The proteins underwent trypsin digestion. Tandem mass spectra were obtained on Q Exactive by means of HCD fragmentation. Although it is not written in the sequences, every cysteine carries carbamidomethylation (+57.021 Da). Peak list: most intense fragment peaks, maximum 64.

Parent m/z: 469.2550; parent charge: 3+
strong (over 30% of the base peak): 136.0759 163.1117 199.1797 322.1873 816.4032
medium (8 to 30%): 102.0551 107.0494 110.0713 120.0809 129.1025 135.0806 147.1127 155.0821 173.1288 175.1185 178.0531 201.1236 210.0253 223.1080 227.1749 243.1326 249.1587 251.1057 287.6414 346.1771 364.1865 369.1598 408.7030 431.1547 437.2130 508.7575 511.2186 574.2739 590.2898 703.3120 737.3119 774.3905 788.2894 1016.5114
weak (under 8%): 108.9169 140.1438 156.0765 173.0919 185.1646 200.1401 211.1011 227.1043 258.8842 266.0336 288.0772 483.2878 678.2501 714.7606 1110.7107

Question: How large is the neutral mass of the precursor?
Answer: 1404.743 Da, which is the difference m/z − 1.00728 multiplied by 3.

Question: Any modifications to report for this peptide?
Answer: Yes. To report: deamidation on N9.

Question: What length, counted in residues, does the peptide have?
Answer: 11 residues long.

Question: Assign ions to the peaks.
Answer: 102.0551 Imm-E, 110.0713 Imm-H, 120.0809 Imm-F, 136.0759 Imm-Y, 173.1288 int SI-CO, 175.1185 y1, 199.1797 a2, 201.1236 int SI, 227.1749 b2, 243.1326 int LE, 287.6414 y4^2+, 322.1873 y2, 346.1771 int LYS-H2O, 364.1865 int LYS, 408.7030 y6^2+, 437.2130 y3, 508.7575 y8^2+, 574.2739 y4, 590.2898 y9^2+, 703.3120 y5, 816.4032 y6, 1016.5114 y8

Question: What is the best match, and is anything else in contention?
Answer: ILYSILEHN[+0.9840]FR, 99%